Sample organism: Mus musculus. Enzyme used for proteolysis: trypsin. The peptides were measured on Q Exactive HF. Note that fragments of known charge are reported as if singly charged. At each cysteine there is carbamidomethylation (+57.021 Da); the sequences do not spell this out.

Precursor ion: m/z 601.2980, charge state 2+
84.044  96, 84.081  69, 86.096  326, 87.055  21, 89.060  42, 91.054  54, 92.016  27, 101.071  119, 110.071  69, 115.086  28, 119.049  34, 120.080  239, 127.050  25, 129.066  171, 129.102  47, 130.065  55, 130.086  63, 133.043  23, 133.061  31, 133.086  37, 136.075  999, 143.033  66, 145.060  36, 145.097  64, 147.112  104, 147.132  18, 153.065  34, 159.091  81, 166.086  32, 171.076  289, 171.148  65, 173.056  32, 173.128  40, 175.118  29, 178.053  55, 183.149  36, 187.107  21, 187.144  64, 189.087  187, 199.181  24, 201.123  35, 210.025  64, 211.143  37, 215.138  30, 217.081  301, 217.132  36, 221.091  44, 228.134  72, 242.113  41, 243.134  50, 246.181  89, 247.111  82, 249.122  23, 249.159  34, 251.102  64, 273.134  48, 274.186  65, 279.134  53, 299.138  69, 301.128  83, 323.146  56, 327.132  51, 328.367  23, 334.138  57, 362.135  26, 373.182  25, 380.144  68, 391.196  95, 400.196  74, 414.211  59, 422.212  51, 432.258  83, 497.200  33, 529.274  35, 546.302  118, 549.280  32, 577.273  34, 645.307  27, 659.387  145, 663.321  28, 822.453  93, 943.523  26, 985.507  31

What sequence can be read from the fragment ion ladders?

The precursor m/z of 601.2980 at charge 2+ translates to a neutral mass of 1200.581 Da.

With water plus a proton (19.018) as the starting point, the y ladder from the C-terminus reads:
y1 147.112: +128.094 = K
y2 246.181: +99.069 = V
y3 432.258: +186.077 = W
y4 546.302: +114.044 = N
y5 659.387: +113.085 = L/I
y6 822.453: +163.066 = Y
y7 985.507: +163.054 = Y
Remainder from the last y ion to MH+: 216.08 = a gap that may be D + T, or E + S (this step gives no order)

b ions in order from the N-terminus, measured from a proton (1.007):
b2 217.081: +216.074 = a gap that may be D + T, or E + S (this step gives no order)
b3 380.144: +163.063 = Y

Putting the steps together: (216.074 Da)YYLNWVK. This is not a full sequence. I and L are not distinguished.

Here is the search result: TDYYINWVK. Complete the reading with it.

216.074: TD, 216.075 by calculation
The peptide's calculated mass is 1200.582 Da.

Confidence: firm, 99%
Labelled peaks: 84.08: immonium K-NH3, 86.10: immonium L/I, 87.06: immonium N, 129.10: y1-H2O, 130.09: y1-NH3, 136.08: immonium Y, 147.11: y1, 159.09: immonium W, 189.09: a2, 217.08: b2, 228.13: int IN, 246.18: y2, 273.13: int NW-CO, 299.14: int YY-CO, 301.13: int NW, 327.13: int YY, 362.14: b3-H2O, 380.14: b3, 391.20: int YIN, 400.20: int NWV, 414.21: int INW, 432.26: y3, 529.27: y4-NH3, 546.30: y4, 577.27: int YINW, 659.39: y5, 822.45: y6, 985.51: y7